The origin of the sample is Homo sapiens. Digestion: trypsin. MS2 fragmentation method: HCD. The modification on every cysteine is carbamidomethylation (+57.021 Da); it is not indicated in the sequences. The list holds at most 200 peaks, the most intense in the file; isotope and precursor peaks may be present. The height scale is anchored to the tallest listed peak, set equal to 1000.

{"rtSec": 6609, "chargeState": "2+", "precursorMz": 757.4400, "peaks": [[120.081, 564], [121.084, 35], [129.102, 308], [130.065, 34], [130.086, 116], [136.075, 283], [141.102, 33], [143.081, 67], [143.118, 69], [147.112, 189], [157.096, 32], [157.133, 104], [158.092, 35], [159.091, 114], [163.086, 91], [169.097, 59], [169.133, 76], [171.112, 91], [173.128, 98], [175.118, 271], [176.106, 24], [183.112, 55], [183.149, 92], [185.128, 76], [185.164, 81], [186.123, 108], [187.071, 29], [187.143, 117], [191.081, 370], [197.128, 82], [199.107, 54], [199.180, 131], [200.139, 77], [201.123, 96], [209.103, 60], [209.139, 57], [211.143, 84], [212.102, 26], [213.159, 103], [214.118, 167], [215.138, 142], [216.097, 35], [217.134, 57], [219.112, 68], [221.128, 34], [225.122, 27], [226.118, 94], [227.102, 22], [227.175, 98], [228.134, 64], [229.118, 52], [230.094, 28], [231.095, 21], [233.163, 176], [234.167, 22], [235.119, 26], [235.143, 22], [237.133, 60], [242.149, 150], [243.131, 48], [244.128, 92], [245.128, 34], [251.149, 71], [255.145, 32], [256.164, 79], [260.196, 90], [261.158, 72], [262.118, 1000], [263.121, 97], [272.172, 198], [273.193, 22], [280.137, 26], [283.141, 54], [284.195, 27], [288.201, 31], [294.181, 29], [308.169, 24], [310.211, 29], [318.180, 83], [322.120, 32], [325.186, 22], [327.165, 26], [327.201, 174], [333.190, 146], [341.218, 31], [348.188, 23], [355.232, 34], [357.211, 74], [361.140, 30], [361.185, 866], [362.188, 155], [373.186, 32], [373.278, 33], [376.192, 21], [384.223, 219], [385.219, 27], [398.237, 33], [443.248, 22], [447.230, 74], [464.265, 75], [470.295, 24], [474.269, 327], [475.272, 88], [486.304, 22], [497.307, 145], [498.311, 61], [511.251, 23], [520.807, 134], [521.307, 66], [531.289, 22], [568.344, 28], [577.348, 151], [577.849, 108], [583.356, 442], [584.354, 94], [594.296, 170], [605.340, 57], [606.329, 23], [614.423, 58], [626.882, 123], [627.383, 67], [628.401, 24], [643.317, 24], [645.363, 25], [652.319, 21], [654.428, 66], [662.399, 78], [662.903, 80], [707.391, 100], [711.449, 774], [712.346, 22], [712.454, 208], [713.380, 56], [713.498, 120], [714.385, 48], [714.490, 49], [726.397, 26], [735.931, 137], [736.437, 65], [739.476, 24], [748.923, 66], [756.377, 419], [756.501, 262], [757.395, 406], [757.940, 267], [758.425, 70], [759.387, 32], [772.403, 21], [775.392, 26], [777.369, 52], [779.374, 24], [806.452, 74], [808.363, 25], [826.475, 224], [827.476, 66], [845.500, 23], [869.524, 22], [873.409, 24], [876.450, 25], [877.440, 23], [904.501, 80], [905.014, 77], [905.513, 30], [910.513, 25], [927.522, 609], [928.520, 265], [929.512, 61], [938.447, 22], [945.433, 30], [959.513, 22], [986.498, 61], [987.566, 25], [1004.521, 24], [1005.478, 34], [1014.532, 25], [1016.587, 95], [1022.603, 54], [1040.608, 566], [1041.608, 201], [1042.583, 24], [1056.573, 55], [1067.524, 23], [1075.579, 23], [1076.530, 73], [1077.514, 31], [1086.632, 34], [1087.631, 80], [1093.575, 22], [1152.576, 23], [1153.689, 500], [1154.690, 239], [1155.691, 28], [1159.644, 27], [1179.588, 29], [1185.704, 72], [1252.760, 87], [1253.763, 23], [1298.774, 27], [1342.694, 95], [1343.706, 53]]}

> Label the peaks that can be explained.
175.118 is y1, 272.172 is y2, 486.304 is y4, 583.356 is y5, 711.449 is y6, 826.475 is y7, 927.522 is y8, 464.265 is y8++, 1040.608 is y9, 520.807 is y9++, 1153.689 is y10, 577.348 is y10++, 1252.760 is y11, 626.882 is y11++, 662.399 is y12++, 191.081 is b1, 262.118 is b2, 361.185 is b3, 474.269 is b4, 158.092 is y1-NH3, 255.145 is y2-NH3, 1022.603 is y9-H2O, 568.344 is y10-H2O++, 163.086 is a1, 333.190 is a3, 748.923 is precursor-NH3++, 143.118 is int. AV-CO, 171.112 is int. AV, 183.149 is int. IP-CO, 185.164 is int. VL-CO, 187.143 is int. LT-CO, 197.128 is int. LT-H2O, 199.107 is int. PT, 199.180 is int. LL-CO, 211.143 is int. IP, 213.159 is int. VL, 215.138 is int. LT, 227.175 is int. LL, 244.128 is int. DK, 284.195 is int. AVL, 327.201 is int. KPT, 443.248 is int. LLTD, 120.081 is F immonium, 121.084 is F immonium isotope, 263.121 is b2 isotope, 362.188 is b3 isotope, 475.272 is b4 isotope, 521.307 is y9++ isotope, 577.849 is y10++ isotope, 584.354 is y5 isotope, 627.383 is y11++ isotope, 662.903 is y12++ isotope, 712.454 is y6 isotope, 827.476 is y7 isotope, 928.520 is y8 isotope, 1041.608 is y9 isotope, 1154.690 is y10 isotope, 1155.691 is y10 2nd isotope, 1253.763 is y11 isotope

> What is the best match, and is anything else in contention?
{"[Carbamyl]-FAVLLTDKPTIPR": "99%"}